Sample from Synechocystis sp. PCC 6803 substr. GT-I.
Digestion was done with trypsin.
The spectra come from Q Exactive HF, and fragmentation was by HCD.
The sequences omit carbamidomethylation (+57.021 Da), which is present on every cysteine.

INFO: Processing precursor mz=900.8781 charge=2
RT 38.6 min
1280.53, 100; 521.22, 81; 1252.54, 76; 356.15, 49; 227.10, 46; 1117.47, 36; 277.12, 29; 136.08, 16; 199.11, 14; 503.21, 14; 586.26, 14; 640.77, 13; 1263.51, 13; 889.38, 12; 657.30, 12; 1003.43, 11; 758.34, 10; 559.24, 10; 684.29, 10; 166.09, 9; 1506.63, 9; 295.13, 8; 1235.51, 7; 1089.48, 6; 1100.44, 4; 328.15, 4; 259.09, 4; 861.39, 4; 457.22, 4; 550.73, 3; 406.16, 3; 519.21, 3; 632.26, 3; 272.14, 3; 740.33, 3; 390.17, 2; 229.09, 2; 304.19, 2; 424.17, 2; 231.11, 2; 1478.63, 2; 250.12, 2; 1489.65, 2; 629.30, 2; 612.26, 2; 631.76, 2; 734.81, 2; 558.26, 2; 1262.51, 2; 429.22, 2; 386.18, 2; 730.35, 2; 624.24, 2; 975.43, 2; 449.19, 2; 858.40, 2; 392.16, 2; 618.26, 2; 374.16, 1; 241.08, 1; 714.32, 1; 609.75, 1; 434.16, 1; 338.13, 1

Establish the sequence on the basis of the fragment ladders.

Charge 2+ and m/z 900.8781 put the neutral mass of the precursor at 1799.742 Da.

y series, C-terminal end first, starting from the mass of water plus a proton (19.018):
y1 166.09: +147.07 = F
y2 295.13: +129.04 = E
y3 424.17: +129.04 = E
y4 521.22: +97.05 = P
y5 684.29: +163.07 = Y
From: last y ion; to: whole peptide (MH+); difference: 1116.46 = residues left unassigned

Beginning at a proton (1.007), read the b ions from the N-terminus:
b2 272.14: +271.13 = tentatively D + R, order unknown
b3 386.18: +114.04 = N
b4 457.22: +71.04 = A
b5 586.26: +129.04 = E
b6 657.30: +71.04 = A
b7 758.34: +101.04 = T
b8 889.38: +131.04 = M
b9 1003.43: +114.05 = N
b10 1117.47: +114.04 = N
b11 1280.53: +163.06 = Y
b13 1506.63: +226.10 = tentatively E + P, order unknown
Going from the last b ion to the whole peptide (MH+ minus water): 276.11 = tentatively E + F, order unknown

These singly charged ions give only part of the sequence: [271.13]NAEATMNNYPEEF.

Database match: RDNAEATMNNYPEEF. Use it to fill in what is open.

271.13: RD, 271.128 by calculation
Its calculated mass is 1799.742 Da, and the precursor gives 1799.742.

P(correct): 0.99
Annotated peaks:
m/z 166.09: y1
m/z 295.13: y2
m/z 424.17: y3
m/z 521.22: y4
m/z 684.29: y5
m/z 272.14: b2
m/z 386.18: b3
m/z 457.22: b4
m/z 586.26: b5
m/z 657.30: b6
m/z 758.34: b7
m/z 889.38: b8
m/z 1003.43: b9
m/z 1117.47: b10
m/z 559.24: b10^2
m/z 1280.53: b11
m/z 640.77: b11^2
m/z 1506.63: b13
m/z 277.12: y2-18
m/z 406.16: y3-18
m/z 503.21: y4-18
m/z 740.33: b7-18
m/z 1100.44: b10-17
m/z 550.73: b10-17^2
m/z 1262.51: b11-18
m/z 1263.51: b11-17
m/z 631.76: b11-18^2
m/z 632.26: b11-17^2
m/z 429.22: a4
m/z 558.26: a5
m/z 629.30: a6
m/z 730.35: a7
m/z 861.39: a8
m/z 975.43: a9
m/z 1089.48: a10
m/z 1252.54: a11
m/z 1478.63: a13
m/z 199.11: internal PE-28
m/z 227.10: internal PE
m/z 229.09: internal NN
m/z 241.08: internal EE-18
m/z 259.09: internal EE
m/z 338.13: internal PEE-18
m/z 356.15: internal PEE
m/z 390.17: internal YPE
m/z 392.16: internal NNY
m/z 519.21: internal YPEE
m/z 136.08: imm. Y